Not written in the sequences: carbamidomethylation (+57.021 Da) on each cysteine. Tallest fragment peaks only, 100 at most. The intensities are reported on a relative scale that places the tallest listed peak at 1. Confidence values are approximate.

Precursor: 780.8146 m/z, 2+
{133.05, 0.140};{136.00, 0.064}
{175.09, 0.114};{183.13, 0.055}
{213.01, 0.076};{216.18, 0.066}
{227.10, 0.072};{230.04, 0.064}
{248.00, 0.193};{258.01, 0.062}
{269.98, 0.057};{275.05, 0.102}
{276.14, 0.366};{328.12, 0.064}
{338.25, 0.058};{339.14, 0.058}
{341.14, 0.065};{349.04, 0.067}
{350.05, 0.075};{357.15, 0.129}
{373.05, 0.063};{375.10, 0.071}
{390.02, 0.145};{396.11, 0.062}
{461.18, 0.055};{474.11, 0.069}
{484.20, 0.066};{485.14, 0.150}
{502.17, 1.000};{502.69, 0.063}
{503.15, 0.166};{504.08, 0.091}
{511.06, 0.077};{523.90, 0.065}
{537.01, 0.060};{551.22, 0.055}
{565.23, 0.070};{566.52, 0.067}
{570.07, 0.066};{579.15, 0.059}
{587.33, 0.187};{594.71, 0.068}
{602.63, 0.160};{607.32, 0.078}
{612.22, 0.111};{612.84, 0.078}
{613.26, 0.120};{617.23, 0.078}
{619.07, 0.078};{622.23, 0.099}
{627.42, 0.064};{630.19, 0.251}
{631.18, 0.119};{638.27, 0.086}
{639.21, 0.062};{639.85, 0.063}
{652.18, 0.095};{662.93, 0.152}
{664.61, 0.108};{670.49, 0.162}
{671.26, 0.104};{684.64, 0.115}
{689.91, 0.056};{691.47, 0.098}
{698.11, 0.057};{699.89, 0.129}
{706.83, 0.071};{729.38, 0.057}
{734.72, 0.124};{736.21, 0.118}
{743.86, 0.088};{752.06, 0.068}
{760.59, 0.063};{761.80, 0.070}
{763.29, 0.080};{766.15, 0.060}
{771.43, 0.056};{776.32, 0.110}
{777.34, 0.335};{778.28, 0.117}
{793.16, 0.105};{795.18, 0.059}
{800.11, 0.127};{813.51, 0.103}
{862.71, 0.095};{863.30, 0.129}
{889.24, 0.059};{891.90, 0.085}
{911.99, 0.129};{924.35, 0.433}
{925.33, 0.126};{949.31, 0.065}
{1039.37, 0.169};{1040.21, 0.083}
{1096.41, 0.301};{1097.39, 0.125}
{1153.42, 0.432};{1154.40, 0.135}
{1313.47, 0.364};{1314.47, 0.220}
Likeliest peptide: SCCGGDFFQPETR
Conf.: very strong
Competing matches: none
Mass error: +0.9 ppm
Matched intensity: 48%
Protein: Uncharacterized protein (Tery_0068, Q11A97)
Location: 13-25
Species: Trichodesmium erythraeum
Neutral mass: 1559.615 Da
Residues the ladder does not order: S1-C2, P10-E11
Fragment assignments: {"175.09": "y1", "230.04": "b2-18", "248.00": "b2", "258.01": "y2-18", "276.14": "y2", "390.02": "b3-18", "484.20": "y4-18", "485.14": "y4-17", "502.17": "y4", "612.22": "y5-18", "613.26": "y5-17", "619.07": "b6-18", "630.19": "y5", "631.18": "y5 iso1", "766.15": "b7-18", "777.34": "y6", "778.28": "y6 iso1", "924.35": "y7", "925.33": "y7 iso1", "1039.37": "y8", "1040.21": "y8 iso1", "1096.41": "y9", "1097.39": "y9 iso1", "1153.42": "y10", "1154.40": "y10 iso1", "1313.47": "y11", "1314.47": "y11 iso1"}

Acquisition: In terms of species, the sample is from Trichodesmium erythraeum IMS101. Experimental condition: strain: IMS101. Digestion: trypsin. Spectra were acquired on Orbitrap Fusion. Fragment m/z values are accurate only to about 0.5.